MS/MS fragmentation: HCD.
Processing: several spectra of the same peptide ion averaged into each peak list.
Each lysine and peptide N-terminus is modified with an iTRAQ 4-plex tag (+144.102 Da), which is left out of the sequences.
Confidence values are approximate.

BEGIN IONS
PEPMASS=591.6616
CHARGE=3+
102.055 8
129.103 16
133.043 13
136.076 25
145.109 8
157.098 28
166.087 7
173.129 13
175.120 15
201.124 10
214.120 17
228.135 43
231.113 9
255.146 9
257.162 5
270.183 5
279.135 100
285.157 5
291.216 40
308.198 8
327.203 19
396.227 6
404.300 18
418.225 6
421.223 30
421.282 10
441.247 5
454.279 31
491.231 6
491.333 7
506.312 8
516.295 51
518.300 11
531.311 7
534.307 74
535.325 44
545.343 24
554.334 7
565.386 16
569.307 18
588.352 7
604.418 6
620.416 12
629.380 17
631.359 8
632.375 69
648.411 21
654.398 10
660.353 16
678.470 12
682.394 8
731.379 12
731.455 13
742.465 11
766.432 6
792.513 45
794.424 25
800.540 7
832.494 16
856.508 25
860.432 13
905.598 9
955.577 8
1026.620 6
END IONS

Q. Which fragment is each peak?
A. 102.055 -> immonium E | 136.076 -> immonium Y | 145.109 -> tag ion | 175.120 -> y1 | 257.162 -> y2-NH3 | 421.223 -> b2 | 506.312 -> a3 | 516.295 -> b3-H2O | 534.307 -> b3 | 545.343 -> y5 | 631.359 -> b4 | 632.375 -> y6 | 766.432 -> a5 | 794.424 -> b5 | 832.494 -> y8

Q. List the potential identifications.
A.
#1 FEIPYFTVSGITVR, high, 99%